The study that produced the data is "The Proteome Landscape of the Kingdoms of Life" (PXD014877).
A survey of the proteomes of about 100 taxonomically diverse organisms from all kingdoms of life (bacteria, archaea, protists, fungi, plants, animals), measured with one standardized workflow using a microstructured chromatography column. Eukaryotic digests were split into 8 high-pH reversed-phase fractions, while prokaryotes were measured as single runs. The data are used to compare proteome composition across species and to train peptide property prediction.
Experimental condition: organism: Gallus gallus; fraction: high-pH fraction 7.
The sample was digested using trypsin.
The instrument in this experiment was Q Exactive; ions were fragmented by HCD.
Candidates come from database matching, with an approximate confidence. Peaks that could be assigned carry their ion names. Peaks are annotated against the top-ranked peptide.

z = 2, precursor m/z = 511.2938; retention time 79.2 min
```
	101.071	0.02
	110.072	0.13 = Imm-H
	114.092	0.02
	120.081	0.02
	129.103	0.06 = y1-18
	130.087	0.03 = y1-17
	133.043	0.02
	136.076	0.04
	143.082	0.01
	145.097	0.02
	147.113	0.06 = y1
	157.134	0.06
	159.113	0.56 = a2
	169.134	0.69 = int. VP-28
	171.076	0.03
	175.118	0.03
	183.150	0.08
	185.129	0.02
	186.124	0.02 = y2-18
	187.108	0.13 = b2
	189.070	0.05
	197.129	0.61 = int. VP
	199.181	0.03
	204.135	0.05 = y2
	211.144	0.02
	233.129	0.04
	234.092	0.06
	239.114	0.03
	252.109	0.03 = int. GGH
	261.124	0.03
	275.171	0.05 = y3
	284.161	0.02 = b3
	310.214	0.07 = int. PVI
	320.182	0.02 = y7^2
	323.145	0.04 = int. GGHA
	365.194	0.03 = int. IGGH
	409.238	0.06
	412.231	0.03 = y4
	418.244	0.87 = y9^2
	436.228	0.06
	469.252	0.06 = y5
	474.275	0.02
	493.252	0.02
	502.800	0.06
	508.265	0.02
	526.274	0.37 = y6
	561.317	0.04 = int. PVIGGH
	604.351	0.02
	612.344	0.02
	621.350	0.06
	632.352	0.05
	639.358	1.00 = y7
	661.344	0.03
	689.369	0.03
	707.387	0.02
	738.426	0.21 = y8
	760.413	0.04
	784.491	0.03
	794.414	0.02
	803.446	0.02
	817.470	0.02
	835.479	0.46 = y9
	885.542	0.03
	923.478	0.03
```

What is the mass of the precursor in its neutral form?
M = (m/z − 1.00728) × 2 = 1020.573 Da.

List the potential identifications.
1. SVPVIGGHAGK, probability 99%

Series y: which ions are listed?
y1, y2, y3, y4, y5, y6, y7, y8 and y9.

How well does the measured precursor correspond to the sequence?
The error is +1.4 ppm relative to the theoretical m/z of 511.2931.

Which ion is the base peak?
The peak at m/z 639.358 is y7: the last 7 residues (IGGHAGK), charge 1+.

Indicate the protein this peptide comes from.
Malate dehydrogenase, mitochondrial (MDH2, P00346, Sus scrofa), residues 193 to 203 (other genes whose proteins hold it: 11).